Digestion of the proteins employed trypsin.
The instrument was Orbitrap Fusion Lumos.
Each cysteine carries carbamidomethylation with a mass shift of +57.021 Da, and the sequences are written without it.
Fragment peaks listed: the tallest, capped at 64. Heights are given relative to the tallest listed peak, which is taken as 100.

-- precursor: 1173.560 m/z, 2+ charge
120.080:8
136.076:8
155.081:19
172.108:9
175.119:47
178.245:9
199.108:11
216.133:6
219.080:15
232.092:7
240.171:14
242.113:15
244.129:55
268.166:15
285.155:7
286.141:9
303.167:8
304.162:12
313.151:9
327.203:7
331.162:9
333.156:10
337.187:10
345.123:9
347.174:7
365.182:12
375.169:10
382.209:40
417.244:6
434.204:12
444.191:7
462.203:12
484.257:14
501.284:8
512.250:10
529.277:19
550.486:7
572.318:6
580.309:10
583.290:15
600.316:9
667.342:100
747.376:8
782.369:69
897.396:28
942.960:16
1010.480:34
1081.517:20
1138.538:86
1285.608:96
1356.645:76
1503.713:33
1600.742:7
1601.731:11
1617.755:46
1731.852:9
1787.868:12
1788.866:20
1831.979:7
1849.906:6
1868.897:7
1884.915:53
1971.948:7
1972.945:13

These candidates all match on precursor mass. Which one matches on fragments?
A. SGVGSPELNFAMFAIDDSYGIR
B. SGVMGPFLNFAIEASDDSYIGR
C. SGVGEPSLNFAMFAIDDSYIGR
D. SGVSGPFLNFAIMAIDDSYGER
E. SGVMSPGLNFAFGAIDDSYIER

Pick E, SGVMSPGLNFAFGAIDDSYIER. The b and y ions that match come to 2 for A, 4 for B, 2 for C, 5 for D and 21 for E.

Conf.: secure
Peak labels:
ion	m/z
y1	175.119
y2	304.162
y3	417.244
y4	580.309
y5	667.342
y6	782.369
y7	897.396
y8	1010.480
y9	1081.517
y10	1138.538
y11	1285.608
y12	1356.645
y13	1503.713
y14	1617.755
y16	1787.868
y17	1884.915
y17^2+	942.960
y18	1971.948
b3	244.129
b4	375.169
b5	462.203
y14-NH3	1600.742
b5-H2O	444.191
a3	216.133
a4	347.174
a5	434.204
internal PG	155.081
internal MS	219.080
internal SPG	242.113
internal PGL	268.166
internal GLN	285.155
internal NFA	333.156
internal PGLN	382.209
internal PGLNF	529.277
internal PGLNFA	600.316
immonium F	120.080
immonium Y	136.076
y16 13C	1788.866
y18 13C	1972.945